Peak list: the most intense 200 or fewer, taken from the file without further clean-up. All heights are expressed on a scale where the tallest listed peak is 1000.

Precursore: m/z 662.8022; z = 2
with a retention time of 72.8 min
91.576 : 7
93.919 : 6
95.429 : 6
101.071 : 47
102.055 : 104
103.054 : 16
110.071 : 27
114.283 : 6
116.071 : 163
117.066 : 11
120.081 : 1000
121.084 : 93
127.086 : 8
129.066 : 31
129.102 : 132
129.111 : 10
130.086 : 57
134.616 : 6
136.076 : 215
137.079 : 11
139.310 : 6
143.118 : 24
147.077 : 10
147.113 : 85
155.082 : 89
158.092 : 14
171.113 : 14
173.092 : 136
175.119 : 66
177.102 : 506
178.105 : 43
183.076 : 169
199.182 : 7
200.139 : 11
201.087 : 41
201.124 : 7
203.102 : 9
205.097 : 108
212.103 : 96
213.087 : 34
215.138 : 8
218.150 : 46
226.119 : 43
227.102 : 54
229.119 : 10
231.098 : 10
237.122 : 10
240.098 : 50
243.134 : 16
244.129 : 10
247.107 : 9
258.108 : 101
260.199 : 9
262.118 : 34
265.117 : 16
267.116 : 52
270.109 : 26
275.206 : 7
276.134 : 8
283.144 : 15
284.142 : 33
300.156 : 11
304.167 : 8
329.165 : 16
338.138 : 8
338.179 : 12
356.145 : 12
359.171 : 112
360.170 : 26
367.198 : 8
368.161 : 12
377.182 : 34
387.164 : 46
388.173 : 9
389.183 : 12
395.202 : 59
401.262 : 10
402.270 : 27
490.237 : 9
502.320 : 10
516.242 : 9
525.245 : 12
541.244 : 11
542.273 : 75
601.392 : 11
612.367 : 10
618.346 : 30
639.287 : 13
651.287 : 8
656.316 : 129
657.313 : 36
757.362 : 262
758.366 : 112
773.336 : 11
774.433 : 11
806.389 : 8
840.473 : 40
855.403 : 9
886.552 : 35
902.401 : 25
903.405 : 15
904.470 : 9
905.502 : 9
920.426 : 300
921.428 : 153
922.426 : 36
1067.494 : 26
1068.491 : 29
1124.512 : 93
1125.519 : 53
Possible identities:
- EAGFYTNFGYR (confidence 99%)
Precursor mass error: +1.1 ppm
Explained intensity: 71%
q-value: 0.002
Precursor neutral mass: 1323.590 Da
Termini: one end was not made by the enzyme
Fragment assignments:
120.08	imm. F
177.10	int(GF-CO)
920.43	y7
757.36	y6
136.08	imm. Y
183.08	b2-H2O
921.43	y7 iso1
173.09	a2
656.32	y5
758.37	y6 iso1
205.10	int(GF)
102.06	a1
258.11	b3
121.08	imm. F iso1
1124.51	y9
542.27	y4
175.12	y1
395.20	y3
1125.52	y9 iso1
240.10	b3-H2O
101.07	int(AG-CO)
387.16	b4-H2O
178.11	int(GF-CO) iso1
201.09	b2
657.31	y5 iso1
922.43	y7 iso2
262.12	int(NF)
129.07	int(AG)
1068.49	y8 iso1
1067.49	y8
265.12	int(YT)
158.09	y1-NH3
639.29	y5-NH3
525.25	y4-NH3
368.16	int(GFY)
338.18	y2
137.08	imm. Y iso1
237.12	int(YT-CO)
129.11	imm. R
247.11	int(YT-H2O)
388.17	b4-H2O iso1
276.13	int(AGF)

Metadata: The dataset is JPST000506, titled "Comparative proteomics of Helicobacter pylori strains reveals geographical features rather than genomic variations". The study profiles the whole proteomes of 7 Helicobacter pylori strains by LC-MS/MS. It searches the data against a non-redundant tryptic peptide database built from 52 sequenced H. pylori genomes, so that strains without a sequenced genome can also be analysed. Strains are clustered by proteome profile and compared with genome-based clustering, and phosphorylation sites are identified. Bacterial cell lysates digested with trypsin, with phosphopeptide analysis; LC-MS/MS on Q Exactive and TripleTOF 5600 instruments. Conditions of this sample: organism: Helicobacter pylori. Cleavage enzyme: trypsin.